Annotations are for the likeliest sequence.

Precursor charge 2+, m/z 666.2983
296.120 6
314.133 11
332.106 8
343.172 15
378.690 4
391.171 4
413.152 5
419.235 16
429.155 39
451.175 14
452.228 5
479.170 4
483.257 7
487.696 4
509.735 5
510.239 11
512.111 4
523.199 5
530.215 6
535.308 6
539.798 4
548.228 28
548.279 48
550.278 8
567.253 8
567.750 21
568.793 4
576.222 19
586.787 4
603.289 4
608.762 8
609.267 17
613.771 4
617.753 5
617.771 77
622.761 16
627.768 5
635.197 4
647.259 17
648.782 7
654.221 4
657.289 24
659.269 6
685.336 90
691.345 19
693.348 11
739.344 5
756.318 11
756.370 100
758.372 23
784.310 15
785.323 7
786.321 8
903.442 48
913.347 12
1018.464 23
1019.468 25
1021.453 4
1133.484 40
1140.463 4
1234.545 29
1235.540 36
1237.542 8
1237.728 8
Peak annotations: y3 419.235; y4 548.279; y5 685.336; y5^2 343.172; y6 756.370; y6^2 378.690; y7 903.442; y7^2 452.228; y8 1018.464; y8^2 509.735; y9 1133.484; y9^2 567.253; y10 1234.545; y10^2 617.771; b3 314.133; b4 429.155; b5 576.222; b6 647.259; b7 784.310; b8 913.347; y6-NH3 739.344; y10-H2O^2 608.762; b3-H2O 296.120; a5 548.228; a7 756.318; p-H2O^2 657.289; int TDD 332.106; int TDDF 479.170; y8 M+1 1019.468; y10 M+1 1235.540
Candidate: PTDDFAHEMIR
Match confidence: confident
Formula: C57H86N16O19S; Calculated monoisotopic mass: 1330.5976 Da; Precursor mass error: -11.7 ppm; Order not fixed by the main ion series: M9-R11

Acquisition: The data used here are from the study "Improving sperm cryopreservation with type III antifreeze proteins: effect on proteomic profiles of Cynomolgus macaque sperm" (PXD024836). The peptides result from digestion with trypsin. The instrument was timsTOF Pro.